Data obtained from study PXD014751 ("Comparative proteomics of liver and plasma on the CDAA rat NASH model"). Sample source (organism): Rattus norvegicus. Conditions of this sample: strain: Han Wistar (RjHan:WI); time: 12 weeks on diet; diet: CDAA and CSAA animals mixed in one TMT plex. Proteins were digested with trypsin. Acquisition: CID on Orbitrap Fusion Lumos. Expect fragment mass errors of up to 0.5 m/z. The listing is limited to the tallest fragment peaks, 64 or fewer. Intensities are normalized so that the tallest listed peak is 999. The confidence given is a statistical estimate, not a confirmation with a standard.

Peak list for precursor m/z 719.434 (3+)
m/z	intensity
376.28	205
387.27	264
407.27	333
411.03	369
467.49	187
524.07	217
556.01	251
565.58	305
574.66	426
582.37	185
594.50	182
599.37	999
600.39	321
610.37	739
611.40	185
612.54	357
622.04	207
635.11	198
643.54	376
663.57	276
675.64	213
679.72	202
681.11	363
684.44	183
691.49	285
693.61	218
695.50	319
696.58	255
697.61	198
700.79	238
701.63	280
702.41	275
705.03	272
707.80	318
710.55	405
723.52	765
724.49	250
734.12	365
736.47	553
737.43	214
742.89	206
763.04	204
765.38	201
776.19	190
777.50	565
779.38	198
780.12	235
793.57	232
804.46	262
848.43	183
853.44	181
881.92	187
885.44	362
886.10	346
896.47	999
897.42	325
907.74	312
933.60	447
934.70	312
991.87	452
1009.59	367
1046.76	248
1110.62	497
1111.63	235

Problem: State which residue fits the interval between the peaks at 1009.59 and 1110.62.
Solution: The step is 101.03; threonine (T) has residue mass 101.05 and matches it.

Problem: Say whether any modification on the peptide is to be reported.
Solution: Reportable modification: yes; a TMT 6/10/11-plex tag on the N-terminus and carbamidomethylation on C11.

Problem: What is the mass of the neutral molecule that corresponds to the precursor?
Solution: Taking the proton mass 1.00728 off the m/z and then multiplying by 3 gives 2155.280 Da.

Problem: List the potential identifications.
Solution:
1. (+229.16)-LGPILPIITLC(+57.02)HPDVIR [99%]

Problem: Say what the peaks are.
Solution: 387.27 (y(3) +VIR), 599.37 (y(5) +PD), 736.47 (y(6) +H), 896.47 (y(7) +C(+57.02)), 1009.59 (y(8) +L), 1110.62 (y(9) +T), 556.01 (y(9)^2), 612.54 (y(10)^2 +I), 907.74 (y(16)^2), 610.37 (b(4)), 723.52 (b(5) +L), 933.60 (b(7) +PI), 1046.76 (b(8) +I), 524.07 (b(8)^2), 574.66 (b(9)^2 +T), 779.38 (b(12)^2 +LC(+57.02)H), 885.44 (b(14)^2 +PD), 991.87 (b(16)^2 +VI), 565.58 (b(9)-H2O^2), 622.04 (b(10)-H2O^2), 600.39 (y(5) isotope), 611.40 (b(4) isotope), 724.49 (b(5) isotope), 737.43 (y(6) isotope), 897.42 (y(7) isotope), 934.70 (b(7) isotope), 1111.63 (y(9) isotope)

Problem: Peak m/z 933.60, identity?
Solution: m/z 933.60: b(7), the first 7 residues (LGPILPI), charge 1+.

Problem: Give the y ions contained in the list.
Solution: y3, y5, y6, y7, y8, y9, y10 and y16.

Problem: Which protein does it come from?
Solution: Cytochrome P450 4F4 (Cyp4f4, P51869), residues 92 to 108.

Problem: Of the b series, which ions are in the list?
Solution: b4, b5, b7, b8, b9, b12, b14 and b16.